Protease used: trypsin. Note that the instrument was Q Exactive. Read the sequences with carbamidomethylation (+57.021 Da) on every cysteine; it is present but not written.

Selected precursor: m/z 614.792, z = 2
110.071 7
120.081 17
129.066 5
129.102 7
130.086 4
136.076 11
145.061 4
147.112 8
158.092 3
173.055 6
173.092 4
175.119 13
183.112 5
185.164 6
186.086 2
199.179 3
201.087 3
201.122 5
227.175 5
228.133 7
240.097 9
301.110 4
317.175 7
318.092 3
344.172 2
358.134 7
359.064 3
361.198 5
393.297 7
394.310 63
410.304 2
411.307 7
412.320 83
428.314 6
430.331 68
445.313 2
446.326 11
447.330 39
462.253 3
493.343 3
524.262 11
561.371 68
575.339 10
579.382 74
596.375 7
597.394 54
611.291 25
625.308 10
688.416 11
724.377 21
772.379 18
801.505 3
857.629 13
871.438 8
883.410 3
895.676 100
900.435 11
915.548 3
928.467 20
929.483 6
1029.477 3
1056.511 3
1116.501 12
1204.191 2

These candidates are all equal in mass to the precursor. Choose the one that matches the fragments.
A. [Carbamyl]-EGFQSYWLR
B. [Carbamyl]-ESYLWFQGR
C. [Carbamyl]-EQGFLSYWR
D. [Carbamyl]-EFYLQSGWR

The answer is [Carbamyl]-EQGFLSYWR, option C. Totals of matched b and y ions: 4 for A, 3 for B, 11 for C and 4 for D.

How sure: 90%
Peak identities:
- immonium F, 120.081
- immonium Y, 136.076
- a1, 145.061
- y1-NH3, 158.092
- b1, 173.055
- y1, 175.119
- b2, 301.110
- y2-NH3, 344.172
- b3, 358.134
- y2, 361.198
- y3, 524.262
- y4, 611.291
- y5, 724.377
- y6, 871.438
- y7, 928.467
- y8, 1056.511